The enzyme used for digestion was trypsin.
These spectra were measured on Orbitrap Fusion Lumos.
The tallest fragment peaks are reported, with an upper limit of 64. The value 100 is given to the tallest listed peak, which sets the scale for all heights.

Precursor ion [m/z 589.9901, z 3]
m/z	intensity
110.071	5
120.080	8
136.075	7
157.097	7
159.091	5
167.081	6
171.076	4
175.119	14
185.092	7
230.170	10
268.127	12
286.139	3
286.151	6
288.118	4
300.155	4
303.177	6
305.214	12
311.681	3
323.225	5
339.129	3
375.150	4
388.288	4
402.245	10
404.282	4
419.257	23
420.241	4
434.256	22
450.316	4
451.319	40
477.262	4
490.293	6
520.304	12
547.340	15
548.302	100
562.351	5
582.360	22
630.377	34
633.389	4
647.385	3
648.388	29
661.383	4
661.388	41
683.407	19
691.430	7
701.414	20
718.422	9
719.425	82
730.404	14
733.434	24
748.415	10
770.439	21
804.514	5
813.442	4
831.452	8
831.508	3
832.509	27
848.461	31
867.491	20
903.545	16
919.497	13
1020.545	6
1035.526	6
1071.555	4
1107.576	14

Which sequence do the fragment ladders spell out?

The precursor appears at m/z 589.9901 with charge 3+; its neutral mass is 1766.948 Da.

y ladder from the C-terminus, baseline water + proton = 19.018:
y1 175.119: +156.101 = R
y2 303.177: +128.058 = Q
y3 402.245: +99.068 = V
y? 733.434: +331.189 = an unresolved gap
y? 848.461: +115.027 = D
y? 919.497: +71.036 = A
y? 1020.545: +101.048 = T
y? 1107.576: +87.031 = S
What is left from the last y ion to MH+: 660.38 = an unresolved gap

b series, read from the N-terminus, beginning at a proton (1.007):
b1 419.257: +418.250 = N with the terminal +304.21
b2 548.302: +129.045 = E
b3 661.383: +113.081 = L/I
b4 748.415: +87.032 = S
b? 1035.526: +287.111 = possibly T + W

These steps get as far as [TMTpro]-NELSTAD[331.189 Da]VQR, leaving the gaps open. Leu and Ile weigh the same, so both are written L.

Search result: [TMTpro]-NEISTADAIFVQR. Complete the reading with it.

The gap of 331.189 is AIF, calculated 331.190.
The whole peptide comes to 1766.949 Da, against 1766.948 measured.

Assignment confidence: 0.99
Fragment assignments:
175.12  y1 +R
303.18  y2 +Q
402.25  y3 +V
733.43  y6 +AIF
848.46  y7 +D
919.50  y8 +A
1020.55  y9 +T
1107.58  y10 +S
419.26  b1 +[TMTpro]-N
548.30  b2 +E
661.38  b3 +I
748.42  b4 +S
1035.53  b7 +TAD
286.15  y2-NH3
730.40  b4-H2O
831.45  b5-H2O
520.30  a2
633.39  a3
288.12  int TAD
300.16  int DAI
375.15  int STAD
120.08  imm. F
305.21  tag ion
Likely interfering peptide: [TMTpro]-EITALAPSTMK[TMTpro]/3 at m/z 590.68, with y1 451.32, b2 547.34, y2 582.36, b3 648.39, y3 683.41, b4 719.43, y4 770.44, b5 832.51, y5 867.49, b6 903.55